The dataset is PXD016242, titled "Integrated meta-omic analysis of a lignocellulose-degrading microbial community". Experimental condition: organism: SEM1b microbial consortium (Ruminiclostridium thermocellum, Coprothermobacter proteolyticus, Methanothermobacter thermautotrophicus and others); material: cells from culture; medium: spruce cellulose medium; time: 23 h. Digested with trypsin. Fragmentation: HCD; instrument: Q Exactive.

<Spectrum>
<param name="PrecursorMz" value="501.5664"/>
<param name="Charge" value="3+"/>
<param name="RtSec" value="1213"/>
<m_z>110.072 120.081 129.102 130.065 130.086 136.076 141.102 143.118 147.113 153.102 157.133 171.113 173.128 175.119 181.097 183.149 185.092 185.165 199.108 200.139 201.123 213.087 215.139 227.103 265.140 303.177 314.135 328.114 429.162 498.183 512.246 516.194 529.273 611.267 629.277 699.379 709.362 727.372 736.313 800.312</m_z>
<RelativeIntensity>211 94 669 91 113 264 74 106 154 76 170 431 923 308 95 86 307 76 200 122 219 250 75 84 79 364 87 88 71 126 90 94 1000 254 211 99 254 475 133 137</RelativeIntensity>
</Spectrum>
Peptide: DPDTSLM(+15.99)PTPEQR [99%]
Modifications: oxidation on M7; Elemental formula: C61H99N17O25S; Calculated monoisotopic mass: 1501.6719 Da; Mass error: +3.7 ppm; Bond coverage: 9 of 12; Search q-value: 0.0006; Protein match: Fe-S oxidoreductase (COPRO5265_1239, B5Y9U8); Protein positions: 285-297; Stretches of unproven order: D1-P2, P8-T9, P10-E11
Ion assignments: y1 at 175.12, y2 at 303.18, y4 at 529.27, y4^2+ at 265.14, y6 at 727.37, b2 at 213.09, b3 at 328.11, b4 at 429.16, b5 at 516.19, b6 at 629.28, y4-NH3 at 512.25, y6-H2O at 709.36, b5-H2O at 498.18, b6-H2O at 611.27, a2 at 185.09, int PT-CO at 171.11, int SL-CO at 173.13, int PT-H2O at 181.10, int PT at 199.11, int SL at 201.12, int PE at 227.10, int PDT at 314.14